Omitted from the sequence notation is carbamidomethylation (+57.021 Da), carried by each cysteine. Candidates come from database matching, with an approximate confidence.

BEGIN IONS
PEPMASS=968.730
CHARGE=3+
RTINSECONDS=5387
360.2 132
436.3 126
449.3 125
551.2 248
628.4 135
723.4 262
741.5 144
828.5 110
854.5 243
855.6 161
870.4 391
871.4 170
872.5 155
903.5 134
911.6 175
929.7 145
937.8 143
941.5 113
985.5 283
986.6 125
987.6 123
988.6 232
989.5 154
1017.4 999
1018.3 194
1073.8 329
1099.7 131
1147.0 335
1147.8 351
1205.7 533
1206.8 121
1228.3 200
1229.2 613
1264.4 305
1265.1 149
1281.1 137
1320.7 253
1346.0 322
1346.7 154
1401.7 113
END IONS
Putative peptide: LTYAYFIGGDAGDAFDGYDFGDDSSDK and a sodium ion in place of a proton (+21.982 Da), position not fixed by the fragments [probable, 90%]
Labelled peaks: y4 at 436.3, y5 at 551.2, y7 at 723.4, y8 at 870.4, y9 at 985.5, y11 at 1205.7, y12 at 1320.7, y19++ at 988.6, y20++ at 1017.4, y21++ at 1073.8, y22++ at 1147.0, y24++ at 1264.4, y25++ at 1346.0, b4 at 449.3, b8 at 929.7, b3-H2O at 360.2, b6-H2O at 741.5, b7-H2O at 854.5, b8-H2O at 911.6, b7-H2O isotope at 855.6, y8 isotope at 871.4, y11 isotope at 1206.8

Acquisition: Sample species: Ovis aries. Conditions of this sample: strain: Ile-de-France; material: granulosa cells from preovulatory follicles; fraction: gel band 2. enzyme=trypsin. Acquisition instrument: LTQ Orbitrap Velos. Expect fragment mass errors of up to 0.5 m/z.